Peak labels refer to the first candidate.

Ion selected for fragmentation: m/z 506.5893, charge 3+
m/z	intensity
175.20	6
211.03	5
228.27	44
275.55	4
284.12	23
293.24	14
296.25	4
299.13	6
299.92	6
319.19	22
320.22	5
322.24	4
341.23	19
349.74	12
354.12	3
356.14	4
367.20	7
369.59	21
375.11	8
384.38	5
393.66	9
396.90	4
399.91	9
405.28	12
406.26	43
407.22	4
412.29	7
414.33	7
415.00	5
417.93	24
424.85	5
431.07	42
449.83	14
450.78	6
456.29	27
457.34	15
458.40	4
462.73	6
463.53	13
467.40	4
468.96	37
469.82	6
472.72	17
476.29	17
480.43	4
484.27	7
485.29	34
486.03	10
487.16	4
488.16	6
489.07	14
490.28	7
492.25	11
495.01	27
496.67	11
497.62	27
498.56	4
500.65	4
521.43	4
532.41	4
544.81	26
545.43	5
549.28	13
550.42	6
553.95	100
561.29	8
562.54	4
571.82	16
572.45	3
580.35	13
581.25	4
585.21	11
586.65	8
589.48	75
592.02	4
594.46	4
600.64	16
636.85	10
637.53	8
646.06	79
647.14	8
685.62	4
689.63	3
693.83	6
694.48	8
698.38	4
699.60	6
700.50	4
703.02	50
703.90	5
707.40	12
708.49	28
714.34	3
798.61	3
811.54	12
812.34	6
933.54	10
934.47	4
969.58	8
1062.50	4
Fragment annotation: y1 at 175.20; y3 at 319.19; y4 at 456.29; y5 at 585.21; y5++ at 293.24; y6 at 714.34; y7 at 811.54; y7++ at 406.26; y9 at 969.58; y9++ at 485.29; y10++ at 553.95; y11++ at 589.48; y12++ at 646.06; y12+++ at 431.07; y13++ at 703.02; y13+++ at 468.96; b2 at 228.27; b3 at 341.23; b4 at 412.29; b5 at 549.28; b7 at 707.40; b9 at 933.54; b9++ at 467.40; b10 at 1062.50; b11++ at 600.64; b5 iso1 at 550.42; y7 iso1 at 812.34; b9 iso1 at 934.47
Proposed peptide: INLAHGTPEEHGSR
Match probability: 0.99
Modified residues: none | Formula: C63H100N22O22 | Calculated monoisotopic mass: 1516.7383 Da | Error: +5.1 ppm | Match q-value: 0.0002 | From protein: Pyruvate kinase (BAE30_14295, A0A1E7YSB5) | Position in protein: 37-50 | Taxon: Acidithiobacillus caldus | Neutral mass: 1516.746 Da

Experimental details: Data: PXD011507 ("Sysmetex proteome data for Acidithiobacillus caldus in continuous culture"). organism=Acidithiobacillus caldus. Reference proteome of the acidophilic sulfur-oxidising bacterium Acidithiobacillus caldus grown axenically in continuous culture, part of a biomining project studying planktonic and biofilm cells of single and mixed acidophile cultures on chalcopyrite. Sample details: strain: DSM 8584; genome: GCF_000175575.2; setting: axenic continuous culture, 38 °C; medium: Mackintosh basal salt medium with 5 mM potassium tetrathionate, pH 2.0. Protease used: trypsin. These are CID spectra acquired on LTQ Orbitrap Elite. Fragment tolerance: 0.5 m/z.